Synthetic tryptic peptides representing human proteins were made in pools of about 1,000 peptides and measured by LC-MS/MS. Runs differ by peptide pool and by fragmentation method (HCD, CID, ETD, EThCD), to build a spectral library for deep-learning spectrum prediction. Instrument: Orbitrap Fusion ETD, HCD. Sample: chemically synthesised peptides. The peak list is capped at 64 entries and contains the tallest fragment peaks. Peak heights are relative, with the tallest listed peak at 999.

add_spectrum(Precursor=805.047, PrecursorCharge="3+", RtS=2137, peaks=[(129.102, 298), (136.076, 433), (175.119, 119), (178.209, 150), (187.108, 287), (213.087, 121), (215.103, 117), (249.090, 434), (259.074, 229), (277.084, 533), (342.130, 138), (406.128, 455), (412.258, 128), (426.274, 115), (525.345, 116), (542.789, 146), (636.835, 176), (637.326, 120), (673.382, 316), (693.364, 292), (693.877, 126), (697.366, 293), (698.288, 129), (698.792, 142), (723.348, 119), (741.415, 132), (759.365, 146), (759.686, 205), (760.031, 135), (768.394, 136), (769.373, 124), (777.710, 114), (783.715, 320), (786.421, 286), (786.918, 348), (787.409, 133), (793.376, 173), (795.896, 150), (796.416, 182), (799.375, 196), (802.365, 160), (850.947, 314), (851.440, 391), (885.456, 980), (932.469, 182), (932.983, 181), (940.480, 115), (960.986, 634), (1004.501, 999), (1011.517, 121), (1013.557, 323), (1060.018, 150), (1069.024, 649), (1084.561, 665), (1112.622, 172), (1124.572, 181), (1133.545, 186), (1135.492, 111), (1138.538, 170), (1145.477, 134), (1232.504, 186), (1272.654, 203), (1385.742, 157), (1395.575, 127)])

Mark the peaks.
y1 (175.119), y5 (673.382), y7 (885.456), y8 (1013.557), y9 (1112.622), y10 (1272.654), y10 2+ (636.835), y11 (1385.742), y11 2+ (693.364), y13 2+ (786.421), y14 2+ (850.947), y15 2+ (932.469), y16 2+ (960.986), y17 2+ (1004.501), y18 2+ (1069.024), y19 2+ (1133.545), b2 (277.084), b3 (406.128), y18-H2O 2+ (1060.018), b2-CH4SO (213.087), b2-H2O (259.074), b3-CH4SO (342.130), a2 (249.090), precursor-CH4SO 3+ (783.715), precursor-NH3 3+ (799.375), SV internal (187.108), DV internal (215.103), immonium Y (136.076), y10 2+ 13C (637.326), y11 2+ 13C (693.877), y13 2+ 13C (786.918), y13 2+ 13C2 (787.409), y14 2+ 13C (851.440), y15 2+ 13C (932.983)

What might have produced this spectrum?
M[Oxidation]EESGYESVLC[Carbamidomethyl]VKPDVHVYR
Confidence in the match: 99%

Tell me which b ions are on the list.
b2 and b3.

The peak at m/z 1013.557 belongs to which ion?
The peak at m/z 1013.557 is y8: the last 8 residues (KPDVHVYR), charge 1+.

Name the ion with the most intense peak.
The signal at m/z 1004.501 corresponds to y17 2+, namely the last 17 residues (SGYESVLCVKPDVHVYR), charge 2+.

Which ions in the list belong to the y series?
y1, y5, y7, y8, y9, y10, y11, y13, y14, y15, y16, y17, y18 and y19.